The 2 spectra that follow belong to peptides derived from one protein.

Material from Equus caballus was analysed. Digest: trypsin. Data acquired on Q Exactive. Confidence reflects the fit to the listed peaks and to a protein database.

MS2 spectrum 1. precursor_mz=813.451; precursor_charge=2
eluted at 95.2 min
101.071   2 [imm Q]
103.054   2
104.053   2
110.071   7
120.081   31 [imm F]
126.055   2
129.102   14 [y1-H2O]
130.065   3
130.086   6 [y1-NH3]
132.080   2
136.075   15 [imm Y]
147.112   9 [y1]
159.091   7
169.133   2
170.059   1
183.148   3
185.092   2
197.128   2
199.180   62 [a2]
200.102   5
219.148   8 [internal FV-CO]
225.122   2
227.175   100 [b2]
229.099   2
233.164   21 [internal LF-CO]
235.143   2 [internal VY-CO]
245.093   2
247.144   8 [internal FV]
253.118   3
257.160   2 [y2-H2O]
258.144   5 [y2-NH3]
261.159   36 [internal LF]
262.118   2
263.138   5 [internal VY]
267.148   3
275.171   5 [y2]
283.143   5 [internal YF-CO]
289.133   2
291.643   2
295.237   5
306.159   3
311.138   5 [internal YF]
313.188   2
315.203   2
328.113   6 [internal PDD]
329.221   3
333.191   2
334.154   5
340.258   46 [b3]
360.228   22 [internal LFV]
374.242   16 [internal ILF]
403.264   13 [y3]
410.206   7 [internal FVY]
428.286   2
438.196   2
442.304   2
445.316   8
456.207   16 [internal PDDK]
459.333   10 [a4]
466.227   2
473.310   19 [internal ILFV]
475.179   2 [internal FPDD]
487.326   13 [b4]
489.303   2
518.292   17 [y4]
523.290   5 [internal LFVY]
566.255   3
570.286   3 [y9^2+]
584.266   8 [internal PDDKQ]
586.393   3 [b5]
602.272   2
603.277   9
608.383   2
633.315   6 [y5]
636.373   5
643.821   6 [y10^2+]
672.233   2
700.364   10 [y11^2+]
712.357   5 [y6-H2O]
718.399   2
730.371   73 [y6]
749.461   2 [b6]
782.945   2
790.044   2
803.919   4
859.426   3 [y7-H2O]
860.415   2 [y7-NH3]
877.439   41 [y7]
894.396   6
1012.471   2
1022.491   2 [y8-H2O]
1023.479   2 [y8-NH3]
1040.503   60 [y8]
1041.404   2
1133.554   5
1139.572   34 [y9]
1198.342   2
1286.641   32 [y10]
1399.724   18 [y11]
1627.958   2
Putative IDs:
1. IILFVYFPDDKQK (confidence 99%)

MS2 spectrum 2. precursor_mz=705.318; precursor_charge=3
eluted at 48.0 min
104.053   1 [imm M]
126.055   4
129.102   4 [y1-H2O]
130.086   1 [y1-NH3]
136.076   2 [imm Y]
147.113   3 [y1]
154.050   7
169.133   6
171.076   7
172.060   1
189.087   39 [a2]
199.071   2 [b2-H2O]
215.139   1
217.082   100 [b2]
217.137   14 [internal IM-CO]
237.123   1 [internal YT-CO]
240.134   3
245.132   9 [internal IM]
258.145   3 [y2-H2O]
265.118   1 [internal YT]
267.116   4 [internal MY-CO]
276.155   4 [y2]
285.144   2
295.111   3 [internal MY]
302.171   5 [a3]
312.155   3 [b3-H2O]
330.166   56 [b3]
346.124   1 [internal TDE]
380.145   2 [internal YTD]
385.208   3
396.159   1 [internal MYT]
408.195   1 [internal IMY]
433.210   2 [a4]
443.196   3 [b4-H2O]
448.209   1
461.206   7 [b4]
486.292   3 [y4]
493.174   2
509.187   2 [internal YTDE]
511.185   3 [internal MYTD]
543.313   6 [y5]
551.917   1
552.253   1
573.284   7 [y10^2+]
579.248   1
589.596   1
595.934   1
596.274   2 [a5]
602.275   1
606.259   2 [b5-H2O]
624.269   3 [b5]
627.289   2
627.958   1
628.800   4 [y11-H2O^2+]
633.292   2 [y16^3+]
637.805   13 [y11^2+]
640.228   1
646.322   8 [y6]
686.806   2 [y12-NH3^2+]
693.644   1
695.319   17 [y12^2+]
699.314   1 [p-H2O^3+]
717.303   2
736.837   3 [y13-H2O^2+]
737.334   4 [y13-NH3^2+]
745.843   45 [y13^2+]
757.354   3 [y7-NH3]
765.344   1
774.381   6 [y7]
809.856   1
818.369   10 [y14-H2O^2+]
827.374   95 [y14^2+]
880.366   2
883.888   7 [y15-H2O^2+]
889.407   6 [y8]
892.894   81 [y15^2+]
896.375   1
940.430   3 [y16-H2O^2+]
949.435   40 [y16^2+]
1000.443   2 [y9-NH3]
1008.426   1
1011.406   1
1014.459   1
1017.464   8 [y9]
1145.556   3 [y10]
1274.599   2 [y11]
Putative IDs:
1. SEIMYTDEKQDQCGPLEK (confidence 99%)

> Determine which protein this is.
Lipocalin/cytosolic fatty-acid binding domain-containing protein (LOC100050100, A0A9L0RPN5).

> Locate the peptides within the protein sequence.
IILFVYFPDDKQK (127-139), SEIMYTDEKQDQCGPLEK (171-188).

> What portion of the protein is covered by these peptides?
Together they cover 31 out of 201 residues (15%).